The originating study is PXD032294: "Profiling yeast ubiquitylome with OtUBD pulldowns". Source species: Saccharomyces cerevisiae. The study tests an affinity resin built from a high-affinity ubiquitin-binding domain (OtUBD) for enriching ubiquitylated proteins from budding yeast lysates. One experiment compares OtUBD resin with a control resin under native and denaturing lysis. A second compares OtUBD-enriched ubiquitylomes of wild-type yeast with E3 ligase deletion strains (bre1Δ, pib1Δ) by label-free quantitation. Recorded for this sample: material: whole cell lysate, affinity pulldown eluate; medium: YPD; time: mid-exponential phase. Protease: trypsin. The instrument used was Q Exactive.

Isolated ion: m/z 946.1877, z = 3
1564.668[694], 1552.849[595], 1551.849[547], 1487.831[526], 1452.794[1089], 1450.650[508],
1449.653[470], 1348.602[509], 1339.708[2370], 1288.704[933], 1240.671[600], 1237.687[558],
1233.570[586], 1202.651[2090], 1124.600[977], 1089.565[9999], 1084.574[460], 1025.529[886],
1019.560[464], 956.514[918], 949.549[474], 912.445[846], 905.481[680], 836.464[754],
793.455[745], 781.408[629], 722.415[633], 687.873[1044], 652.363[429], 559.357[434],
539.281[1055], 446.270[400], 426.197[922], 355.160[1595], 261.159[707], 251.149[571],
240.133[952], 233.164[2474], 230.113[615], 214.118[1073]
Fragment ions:
m/z 905.481: y8
m/z 1089.565: y10
m/z 1202.651: y11
m/z 1339.708: y12
m/z 1452.794: y13
m/z 1551.849: y14
m/z 1019.560: y18++
m/z 1288.704: y24++
m/z 261.159: b2
m/z 233.164: a2
m/z 240.133: int PAA
m/z 251.149: int LH
m/z 355.160: int PAAD
m/z 426.197: int PAADA
m/z 539.281: int PAADAL
m/z 1552.849: y14 isotope
First choice: FLPAADALLEMIVLHLPSPVTAQAYR (very likely, 90%)
PTMs: none
Elemental formula: C132H210N32O35S
Monoisotopic mass: 2835.5357 Da
Error: +2.0 ppm
Explained intensity: 63%
Bonds covered: 8 of 25
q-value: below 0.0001
Stretches of unproven order: F1-L2, P3-L8, L9-I12, P17-S18, P19-R26